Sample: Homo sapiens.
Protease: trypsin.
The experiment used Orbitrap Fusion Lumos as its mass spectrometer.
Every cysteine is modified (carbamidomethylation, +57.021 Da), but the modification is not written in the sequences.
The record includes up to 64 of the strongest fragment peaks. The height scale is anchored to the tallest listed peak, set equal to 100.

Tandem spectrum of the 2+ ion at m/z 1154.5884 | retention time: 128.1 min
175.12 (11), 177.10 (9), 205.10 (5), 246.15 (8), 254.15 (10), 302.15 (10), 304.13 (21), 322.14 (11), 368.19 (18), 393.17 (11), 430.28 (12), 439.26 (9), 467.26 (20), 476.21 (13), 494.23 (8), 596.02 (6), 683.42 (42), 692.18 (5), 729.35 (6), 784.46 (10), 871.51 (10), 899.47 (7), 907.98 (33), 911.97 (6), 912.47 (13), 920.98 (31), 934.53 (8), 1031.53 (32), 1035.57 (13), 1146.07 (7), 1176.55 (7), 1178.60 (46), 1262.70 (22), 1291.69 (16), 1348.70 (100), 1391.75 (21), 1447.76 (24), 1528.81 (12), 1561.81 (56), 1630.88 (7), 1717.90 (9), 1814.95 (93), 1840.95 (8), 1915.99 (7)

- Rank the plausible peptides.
  - SSFATPGVNVGLFCSTPGVALAR, probability 99%

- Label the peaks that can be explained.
  y1	175.12
y2	246.15
y4	430.28
y7	683.42
y8	784.46
y10	1031.53
y11	1178.60
y13	1348.70
y14	1447.76
y15	1561.81
y17	1717.90
y18	1814.95
y18++	907.98
y19	1915.99
b3	322.14
b4	393.17
b5	494.23
y18-NH3++	899.47
b3-H2O	304.13
b5-H2O	476.21
b8-H2O	729.35
precursor-NH3++	1146.07
int. PGV	254.15
int. PGVN	368.19
int. PGVNV	467.26

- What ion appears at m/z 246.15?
  At m/z 246.15 the ion is y2, which denotes the last 2 residues (AR), charge 1+.

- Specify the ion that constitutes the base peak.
  That's y13 at m/z 1348.70, in other words the last 13 residues (GLFCSTPGVALAR), charge 1+.

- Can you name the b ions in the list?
  b3, b4 and b5.

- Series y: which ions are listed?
  y1, y2, y4, y7, y8, y10, y11, y13, y14, y15, y17, y18 and y19.